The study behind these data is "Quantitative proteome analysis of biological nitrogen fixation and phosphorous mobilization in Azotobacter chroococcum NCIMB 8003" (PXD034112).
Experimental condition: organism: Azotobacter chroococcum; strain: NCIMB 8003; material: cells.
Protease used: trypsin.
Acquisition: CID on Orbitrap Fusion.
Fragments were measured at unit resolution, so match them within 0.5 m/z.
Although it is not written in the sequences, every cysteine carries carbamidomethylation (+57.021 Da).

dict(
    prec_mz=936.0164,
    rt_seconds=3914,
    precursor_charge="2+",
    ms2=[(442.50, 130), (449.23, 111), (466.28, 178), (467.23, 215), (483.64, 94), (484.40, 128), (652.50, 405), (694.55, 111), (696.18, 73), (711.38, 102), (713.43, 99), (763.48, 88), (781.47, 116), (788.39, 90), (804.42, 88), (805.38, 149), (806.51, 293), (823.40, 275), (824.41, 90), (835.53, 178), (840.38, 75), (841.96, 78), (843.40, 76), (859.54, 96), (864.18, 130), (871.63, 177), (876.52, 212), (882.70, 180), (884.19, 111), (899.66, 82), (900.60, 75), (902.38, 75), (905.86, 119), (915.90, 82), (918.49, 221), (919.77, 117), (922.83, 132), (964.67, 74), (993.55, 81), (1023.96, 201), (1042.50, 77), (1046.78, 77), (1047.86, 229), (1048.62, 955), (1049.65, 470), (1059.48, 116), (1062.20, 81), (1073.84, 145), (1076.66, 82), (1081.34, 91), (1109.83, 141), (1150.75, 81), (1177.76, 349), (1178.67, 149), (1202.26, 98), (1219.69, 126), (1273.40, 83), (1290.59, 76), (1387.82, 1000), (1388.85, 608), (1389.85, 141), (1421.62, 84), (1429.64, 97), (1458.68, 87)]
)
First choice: GSGPNAPIEPGLEPLPIGR [0.99]
Calculated mass: 1869.9949 Da; Explained intensity: 57%; Backbone bonds with an ion: 8 of 18; Precursor neutral mass: 1870.018 Da
Annotated peaks: 466.28 is b6-H2O+, 467.23 is b6-NH3+, 484.40 is b6+, 652.50 is y6+, 694.55 is b8+ or y13++, 763.48 is y7-H2O+, 781.47 is y7+, 805.38 is b9-H2O+, 806.51 is b9-NH3+, 823.40 is b9+, 824.41 is b9+ iso1, 835.53 is y16++, 864.18 is y17++, 902.38 is b10-H2O+, 1048.62 is y10+, 1049.65 is y10+ iso1, 1177.76 is y11+, 1178.67 is y11+ iso1, 1219.69 is b13+, 1387.82 is y13+, 1388.85 is y13+ iso1, 1429.64 is b15+